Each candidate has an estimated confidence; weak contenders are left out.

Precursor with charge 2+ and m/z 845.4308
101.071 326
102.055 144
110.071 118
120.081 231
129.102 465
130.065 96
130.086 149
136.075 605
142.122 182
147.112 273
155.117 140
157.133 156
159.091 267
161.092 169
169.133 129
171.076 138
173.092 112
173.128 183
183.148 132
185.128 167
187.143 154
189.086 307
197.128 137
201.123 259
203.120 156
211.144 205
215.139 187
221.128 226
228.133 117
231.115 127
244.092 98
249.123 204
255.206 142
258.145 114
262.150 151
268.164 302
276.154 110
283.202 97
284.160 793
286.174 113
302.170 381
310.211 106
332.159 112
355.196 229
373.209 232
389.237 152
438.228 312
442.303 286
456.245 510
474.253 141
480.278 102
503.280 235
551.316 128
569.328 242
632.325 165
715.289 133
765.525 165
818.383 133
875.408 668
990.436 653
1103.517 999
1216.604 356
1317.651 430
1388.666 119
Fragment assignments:
* 147.112 = y1
* 276.154 = y2
* 389.237 = y3
* 503.280 = y4
* 632.325 = y5
* 818.383 = y7
* 875.408 = y8
* 990.436 = y9
* 1103.517 = y10
* 1216.604 = y11
* 1317.651 = y12
* 189.086 = b2
* 302.170 = b3
* 373.209 = b4
* 474.253 = b5
* 129.102 = y1-H2O
* 130.086 = y1-NH3
* 258.145 = y2-H2O
* 171.076 = b2-H2O
* 284.160 = b3-H2O
* 355.196 = b4-H2O
* 456.245 = b5-H2O
* 569.328 = b6-H2O
* 161.092 = a2
* 157.133 = int(LA-CO)
* 173.092 = int(AT)
* 173.128 = int(SL-CO)
* 185.128 = int(LA)
* 187.143 = int(TI-CO)
* 197.128 = int(TI-H2O)
* 201.123 = int(SL)
* 215.139 = int(TI)
* 228.133 = int(NL)
* 244.092 = int(EN)
* 268.164 = int(LAT-H2O)
* 286.174 = int(LAT)
* 102.055 = imm. E
Top candidate: TSLATILDGGEENLEK 99%
Modified residues: none
Chemical formula: C71H120N18O29
Calculated mass: 1688.8469 Da
Share of listed intensity explained: 67%
Bond coverage: 13 of 15
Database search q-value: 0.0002
Protein match: Negative elongation factor C/D (NELFCD, Q8IXH7)

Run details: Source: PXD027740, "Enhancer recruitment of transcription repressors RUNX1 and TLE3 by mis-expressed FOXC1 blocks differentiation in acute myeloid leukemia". The sample was prepared from Homo sapiens. Experimental condition: strain: Fujioka; material: cultured cells, crosslinked nuclear lysate; clinical group: acute myeloid leukemia; treatment: FOXC1 antibody pull-down; extract: RIME immunoprecipitate. Peptides were produced with trypsin as the protease. For these measurements the instrument was Q Exactive and fragmentation was done by HCD.